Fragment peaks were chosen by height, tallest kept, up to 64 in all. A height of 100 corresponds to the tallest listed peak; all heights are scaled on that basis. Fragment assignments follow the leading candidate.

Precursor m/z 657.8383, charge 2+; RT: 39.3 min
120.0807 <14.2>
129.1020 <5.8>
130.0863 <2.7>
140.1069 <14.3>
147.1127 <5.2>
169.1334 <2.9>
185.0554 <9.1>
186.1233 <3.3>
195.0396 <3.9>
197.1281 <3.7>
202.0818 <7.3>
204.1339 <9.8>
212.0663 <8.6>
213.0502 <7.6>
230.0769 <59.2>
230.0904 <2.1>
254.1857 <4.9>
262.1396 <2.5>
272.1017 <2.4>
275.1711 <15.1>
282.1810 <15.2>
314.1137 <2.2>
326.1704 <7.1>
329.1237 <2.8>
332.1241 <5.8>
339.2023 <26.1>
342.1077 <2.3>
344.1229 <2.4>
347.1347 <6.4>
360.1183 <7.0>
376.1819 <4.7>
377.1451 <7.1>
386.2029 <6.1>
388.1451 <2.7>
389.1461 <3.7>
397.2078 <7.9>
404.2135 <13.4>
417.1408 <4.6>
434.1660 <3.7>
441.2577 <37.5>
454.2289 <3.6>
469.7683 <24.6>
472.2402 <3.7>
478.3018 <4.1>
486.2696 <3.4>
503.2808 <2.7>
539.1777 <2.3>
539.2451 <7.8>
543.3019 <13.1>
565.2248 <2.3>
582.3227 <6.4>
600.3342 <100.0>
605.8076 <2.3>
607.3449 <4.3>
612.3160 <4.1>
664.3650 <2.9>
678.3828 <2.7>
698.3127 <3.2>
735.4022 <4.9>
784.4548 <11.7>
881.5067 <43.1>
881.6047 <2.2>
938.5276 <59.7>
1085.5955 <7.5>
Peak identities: 120.0807 (Imm-F), 129.1020 (y1-H2O), 130.0863 (y1-NH3), 147.1127 (y1), 169.1334 (internal PV-CO), 186.1233 (y2-H2O), 197.1281 (internal PV), 202.0818 (a2), 204.1339 (y2), 212.0663 (b2-H2O), 213.0502 (b2-NH3), 230.0769 (b2), 254.1857 (internal PK[Propionyl]-CO), 275.1711 (y3), 282.1810 (internal PK[Propionyl]), 326.1704 (internal PVE), 339.2023 (internal GPK[Propionyl]), 360.1183 (b3-NH3), 377.1451 (b3), 386.2029 (y4-H2O), 397.2078 (internal PVEA), 404.2135 (y4), 417.1408 (b4-NH3), 434.1660 (b4), 441.2577 (y8++), 454.2289 (internal PVEAG), 469.7683 (y9++), 478.3018 (internal PK[Propionyl]PV), 486.2696 (internal FGPK[Propionyl]), 503.2808 (y5), 543.3019 (y10++), 582.3227 (y6-H2O), 600.3342 (y6), 607.3449 (internal PK[Propionyl]PVE), 678.3828 (internal PK[Propionyl]PVEA), 698.3127 (b6-NH3), 784.4548 (y7), 881.5067 (y8), 938.5276 (y9), 1085.5955 (y10)
Proposed peptides:
1) DNFGPK[Propionyl]PVEAGK [highly likely]
Modified residues: propionylation on K6 | Calculated mass: 1313.6616 Da | Share of listed intensity explained: 85% | Backbone bonds with an ion: 10 of 11 | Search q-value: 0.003 | Protein: TRAM domain-containing protein (NVIE_003690, A0A060HGU0) | Location: 12-23 | Stretches of unproven order: D1-N2

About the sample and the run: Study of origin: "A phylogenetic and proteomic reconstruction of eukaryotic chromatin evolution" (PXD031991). Comparative proteomics of histones and chromatin proteins across eukaryotes and archaea, to map histone post-translational modifications and reconstruct chromatin evolution. Histones were acid-extracted from diverse species and analysed by LC-MS/MS; this deposit holds a single run from Acanthamoeba castellanii. Cleaved with trypsin. Fragmentation: HCD; instrument: Orbitrap Fusion Lumos.